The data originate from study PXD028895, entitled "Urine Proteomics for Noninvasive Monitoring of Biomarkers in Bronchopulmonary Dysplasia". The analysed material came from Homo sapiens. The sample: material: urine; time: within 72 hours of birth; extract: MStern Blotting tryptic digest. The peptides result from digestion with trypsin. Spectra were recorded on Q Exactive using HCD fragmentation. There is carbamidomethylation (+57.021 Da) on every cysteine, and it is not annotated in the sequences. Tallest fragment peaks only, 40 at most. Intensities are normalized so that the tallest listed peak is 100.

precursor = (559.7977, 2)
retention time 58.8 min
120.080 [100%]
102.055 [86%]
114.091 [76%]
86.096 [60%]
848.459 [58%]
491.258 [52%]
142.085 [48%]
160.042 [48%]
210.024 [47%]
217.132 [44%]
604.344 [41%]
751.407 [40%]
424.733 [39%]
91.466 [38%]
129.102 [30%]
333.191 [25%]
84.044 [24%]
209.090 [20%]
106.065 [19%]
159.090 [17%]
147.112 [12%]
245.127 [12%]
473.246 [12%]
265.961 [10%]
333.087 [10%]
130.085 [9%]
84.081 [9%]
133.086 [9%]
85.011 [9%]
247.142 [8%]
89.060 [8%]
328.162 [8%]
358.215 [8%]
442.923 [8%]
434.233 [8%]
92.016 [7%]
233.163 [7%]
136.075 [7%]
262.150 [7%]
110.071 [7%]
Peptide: (+42.01)-VEPFLGTWK, firm
PTMs: acetylation on the N-terminus
Chemical formula: C55H79N11O14
Monoisotopic mass: 1117.5808 Da
Error: +0.0 ppm
Matched intensity: 74%
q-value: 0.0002
Protein: Fatty acid-binding protein 9 (FABP9, Q0Z7S8)
Precursor neutral mass: 1117.581 Da
Residues the ladder does not order: none
Peaks accounted for: y1 at 147.112 | y2 at 333.191 | y3 at 434.233 | y4 at 491.258 | y5 at 604.344 | y6 at 751.407 | y7 at 848.459 | y7(2+) at 424.733 | b1 at 142.085 | y1-18 at 129.102 | y1-17 at 130.085 | y4-18 at 473.246 | a1 at 114.091 | internal PF-28 at 217.132 | internal PF at 245.127 | imm E-18 at 84.044 | imm K-17 at 84.081 | imm L/I at 86.096 | imm E at 102.055 | imm F at 120.080 | imm W at 159.090